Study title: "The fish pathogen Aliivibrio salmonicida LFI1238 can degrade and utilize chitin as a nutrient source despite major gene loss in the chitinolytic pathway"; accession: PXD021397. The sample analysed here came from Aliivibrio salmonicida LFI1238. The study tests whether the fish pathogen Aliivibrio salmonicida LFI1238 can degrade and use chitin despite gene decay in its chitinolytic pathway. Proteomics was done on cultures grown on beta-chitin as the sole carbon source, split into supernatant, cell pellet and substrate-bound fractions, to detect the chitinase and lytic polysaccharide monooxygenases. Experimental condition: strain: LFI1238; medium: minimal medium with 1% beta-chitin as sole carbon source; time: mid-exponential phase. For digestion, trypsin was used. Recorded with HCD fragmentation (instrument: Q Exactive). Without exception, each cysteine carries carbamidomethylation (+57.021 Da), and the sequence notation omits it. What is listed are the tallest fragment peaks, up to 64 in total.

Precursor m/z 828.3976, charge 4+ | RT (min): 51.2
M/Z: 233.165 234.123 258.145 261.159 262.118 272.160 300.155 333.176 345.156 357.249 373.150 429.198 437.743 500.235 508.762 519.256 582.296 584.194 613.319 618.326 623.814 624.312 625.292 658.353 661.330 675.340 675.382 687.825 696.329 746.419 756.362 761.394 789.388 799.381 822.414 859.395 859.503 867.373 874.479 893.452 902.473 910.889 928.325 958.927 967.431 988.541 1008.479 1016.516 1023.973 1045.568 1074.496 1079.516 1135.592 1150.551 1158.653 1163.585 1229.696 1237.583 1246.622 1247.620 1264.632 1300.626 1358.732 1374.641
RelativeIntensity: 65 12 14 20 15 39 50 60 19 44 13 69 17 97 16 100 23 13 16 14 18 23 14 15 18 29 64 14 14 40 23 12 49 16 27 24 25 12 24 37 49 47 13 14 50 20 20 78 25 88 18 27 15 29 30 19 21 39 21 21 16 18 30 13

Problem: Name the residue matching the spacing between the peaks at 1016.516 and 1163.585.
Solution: Subtraction gives 147.069, which matches the residue mass of phenylalanine (F) (147.068).

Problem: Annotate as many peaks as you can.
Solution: 333.176: y3 +GEK, 519.256: y4 +W, 618.326: y5 +V, 675.340: y6 +G, 822.414: y7 +F, 893.452: y8 +A, 1008.479: y9 +D, 1079.516: y10 +A, 1150.551: y11 +A, 1237.583: y12 +S, 1374.641: y13 +H, 687.825: y13^2+, 867.373: y16^2+ +DED, 910.889: y17^2+ +S, 967.431: y18^2+ +L, 1023.973: y19^2+ +L, 1074.496: y20^2+ +T, 261.159: b2 +FI, 661.330: b5 +ERD, 789.388: b6 +Q, 902.473: b7 +L, 1016.516: b8 +N, 508.762: b8^2+, 1163.585: b9 +F, 582.296: b9^2+, 1264.632: b10 +T, 258.145: y2-18, 1246.622: b10-18, 623.814: b10-18^2+, 624.312: b10-17^2+, 233.165: a2, 761.394: a6, 874.479: a7, 1135.592: a9, 234.123: int. NF-28, 262.118: int. NF, 373.150: int. WGE, 1247.620: b10-18 13C

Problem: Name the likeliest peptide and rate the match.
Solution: FIERDQLNFTLLSDEDHSAADAFGVWGEK (prob. 0.99)

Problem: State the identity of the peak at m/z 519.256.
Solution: The ion y4 gives the peak at m/z 519.256; it corresponds to the last 4 residues (WGEK), charge 1+.

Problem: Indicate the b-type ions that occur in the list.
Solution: b2, b5, b6, b7, b8, b9 and b10.

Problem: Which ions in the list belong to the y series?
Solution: y3, y4, y5, y6, y7, y8, y9, y10, y11, y12, y13, y16, y17, y18, y19 and y20.